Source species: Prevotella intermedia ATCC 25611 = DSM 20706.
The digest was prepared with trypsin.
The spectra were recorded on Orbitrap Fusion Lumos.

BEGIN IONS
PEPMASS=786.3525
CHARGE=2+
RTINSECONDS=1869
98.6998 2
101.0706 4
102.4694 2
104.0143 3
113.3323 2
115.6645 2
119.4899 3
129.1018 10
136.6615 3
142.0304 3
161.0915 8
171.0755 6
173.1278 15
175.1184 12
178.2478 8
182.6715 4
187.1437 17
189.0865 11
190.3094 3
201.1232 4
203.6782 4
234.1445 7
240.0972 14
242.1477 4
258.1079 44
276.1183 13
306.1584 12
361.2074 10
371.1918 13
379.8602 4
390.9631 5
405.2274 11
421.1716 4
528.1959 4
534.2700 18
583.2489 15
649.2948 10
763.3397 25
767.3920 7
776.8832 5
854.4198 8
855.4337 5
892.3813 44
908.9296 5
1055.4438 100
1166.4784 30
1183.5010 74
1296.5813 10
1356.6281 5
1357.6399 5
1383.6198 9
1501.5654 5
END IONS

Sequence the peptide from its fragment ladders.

The uncharged mass of the precursor at m/z 786.3525 (2+) is 1570.690 Da.

y series, C-terminal residue first, counted from water plus a proton (19.018):
y1 175.1184: +156.1006 = R
y2 306.1584: +131.0400 = M
y3 405.2274: +99.0690 = V
y4 534.2700: +129.0426 = E
y5 649.2948: +115.0248 = D
y6 763.3397: +114.0449 = N
y7 892.3813: +129.0416 = E
y8 1055.4438: +163.0625 = Y
y9 1183.5010: +128.0572 = Q
y10 1296.5813: +113.0803 = L/I
y11 1383.6198: +87.0385 = S
Remainder from the last y ion to MH+: 188.08 = a gap (could be G + M, or S + T, in either order)

With a proton (1.007) as the starting point, the b ladder from the N-terminus reads:
b2 189.0865: +188.0792 = a gap (could be G + M, or S + T, in either order)
b3 276.1183: +87.0318 = S

Putting the steps together: <188.0792>SLQYENDEVMR. This is not a full sequence. Read L as L or I.

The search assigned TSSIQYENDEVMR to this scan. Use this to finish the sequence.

TS weighs 188.080, for the gap of 188.0792.
Its calculated mass is 1570.693 Da, and the precursor gives 1570.690.

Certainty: 99%
Identified fragments: 175.1184 = y1, 306.1584 = y2, 405.2274 = y3, 534.2700 = y4, 649.2948 = y5, 763.3397 = y6, 892.3813 = y7, 1055.4438 = y8, 1183.5010 = y9, 1296.5813 = y10, 1383.6198 = y11, 189.0865 = b2, 276.1183 = b3, 1166.4784 = y9-NH3, 583.2489 = y9-H2O 2+, 171.0755 = b2-H2O, 258.1079 = b3-H2O, 371.1918 = b4-H2O, 161.0915 = a2, 173.1278 = SI-CO internal, 201.1232 = SI internal, 242.1477 = IQ internal, 421.1716 = QYE internal, 101.0706 = Imm-Q